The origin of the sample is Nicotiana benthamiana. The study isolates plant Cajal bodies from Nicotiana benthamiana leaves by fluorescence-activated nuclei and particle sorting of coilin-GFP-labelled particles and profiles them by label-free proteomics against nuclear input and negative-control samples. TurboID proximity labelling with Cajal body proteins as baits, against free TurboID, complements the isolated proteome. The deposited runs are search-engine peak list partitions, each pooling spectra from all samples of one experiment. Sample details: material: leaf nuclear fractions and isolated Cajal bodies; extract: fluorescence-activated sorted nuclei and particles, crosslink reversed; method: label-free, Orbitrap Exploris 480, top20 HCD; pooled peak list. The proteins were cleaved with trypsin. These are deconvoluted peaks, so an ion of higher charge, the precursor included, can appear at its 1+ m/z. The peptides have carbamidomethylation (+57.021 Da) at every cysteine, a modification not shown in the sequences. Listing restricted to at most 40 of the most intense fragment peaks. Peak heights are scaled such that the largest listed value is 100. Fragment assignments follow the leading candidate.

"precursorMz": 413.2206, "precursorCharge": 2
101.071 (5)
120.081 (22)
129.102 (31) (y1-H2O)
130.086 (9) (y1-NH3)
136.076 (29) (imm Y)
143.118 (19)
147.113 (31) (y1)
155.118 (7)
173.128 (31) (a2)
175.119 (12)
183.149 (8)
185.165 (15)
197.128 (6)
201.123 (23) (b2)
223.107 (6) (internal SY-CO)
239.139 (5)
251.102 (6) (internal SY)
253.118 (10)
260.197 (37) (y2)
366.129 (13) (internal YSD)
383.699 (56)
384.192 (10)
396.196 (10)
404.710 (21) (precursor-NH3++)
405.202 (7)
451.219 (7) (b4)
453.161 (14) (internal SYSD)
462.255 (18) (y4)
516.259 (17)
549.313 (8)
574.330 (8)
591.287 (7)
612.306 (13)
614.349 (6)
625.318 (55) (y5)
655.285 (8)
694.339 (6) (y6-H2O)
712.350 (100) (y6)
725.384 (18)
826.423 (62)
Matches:
1. LSYSDIK (confidence 50%)
2. LSYSDLK (confidence 50%)